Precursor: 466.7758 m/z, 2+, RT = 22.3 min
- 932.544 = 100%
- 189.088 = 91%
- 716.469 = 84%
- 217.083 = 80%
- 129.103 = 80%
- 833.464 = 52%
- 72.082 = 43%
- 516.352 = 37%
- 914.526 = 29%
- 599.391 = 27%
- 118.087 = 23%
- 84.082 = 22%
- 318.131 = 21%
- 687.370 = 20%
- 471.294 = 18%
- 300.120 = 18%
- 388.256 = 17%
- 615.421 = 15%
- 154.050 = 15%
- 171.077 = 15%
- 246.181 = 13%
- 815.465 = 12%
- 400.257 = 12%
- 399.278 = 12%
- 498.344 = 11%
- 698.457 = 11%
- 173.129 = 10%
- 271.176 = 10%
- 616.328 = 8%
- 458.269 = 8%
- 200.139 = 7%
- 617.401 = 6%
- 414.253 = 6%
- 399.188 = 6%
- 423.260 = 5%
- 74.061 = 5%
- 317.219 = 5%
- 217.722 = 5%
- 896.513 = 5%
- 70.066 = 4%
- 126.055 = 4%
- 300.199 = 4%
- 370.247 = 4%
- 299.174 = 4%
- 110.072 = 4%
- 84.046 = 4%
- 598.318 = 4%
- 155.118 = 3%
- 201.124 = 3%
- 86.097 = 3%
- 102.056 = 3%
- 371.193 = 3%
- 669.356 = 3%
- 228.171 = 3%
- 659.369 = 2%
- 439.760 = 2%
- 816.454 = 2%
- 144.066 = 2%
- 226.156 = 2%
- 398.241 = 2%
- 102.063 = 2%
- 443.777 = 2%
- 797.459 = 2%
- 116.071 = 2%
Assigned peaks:
- 72.08: imm V
- 74.06: imm T
- 84.05: imm E-18
- 84.08: imm K-17
- 102.06: imm E
- 118.09: y1
- 173.13: int. TV-28
- 189.09: a2
- 200.14: int. KA
- 201.12: int. TV
- 217.08: b2
- 228.17: y2-18
- 246.18: y2
- 271.18: int. KAA
- 300.12: b3-18
- 317.22: y3
- 318.13: b3
- 370.25: y4-18
- 388.26: y4
- 399.19: b4-18
- 400.26: int. TVKA
- 414.25: y8-18^2+
- 423.26: y8^2+
- 516.35: y5
- 598.32: b6-18
- 615.42: y6
- 616.33: b6
- 669.36: b7-18
- 687.37: b7
- 698.46: y7-18
- 716.47: y7
- 797.46: b8-18
- 815.47: b8
- 932.54: p
Leading candidate: SETVKAAKV
Conf.: very high, 99%
PTMs: none; Molecular formula: C40H73N11O14; Monoisotopic mass: 931.5338 Da; Bonds covered: 8 of 8; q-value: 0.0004; Source protein: HAUS augmin-like complex subunit 4 (HAUS4, Q9H6D7); Protein's organism: Homo sapiens; Residues the ladder does not order: none

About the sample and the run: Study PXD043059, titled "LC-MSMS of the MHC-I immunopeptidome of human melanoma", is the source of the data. The sample under study is from Homo sapiens. Experimental condition: extract: MHC class I immunoprecipitated peptides. The peptides were not produced by a protease digestion step. Instrument: orbitrap.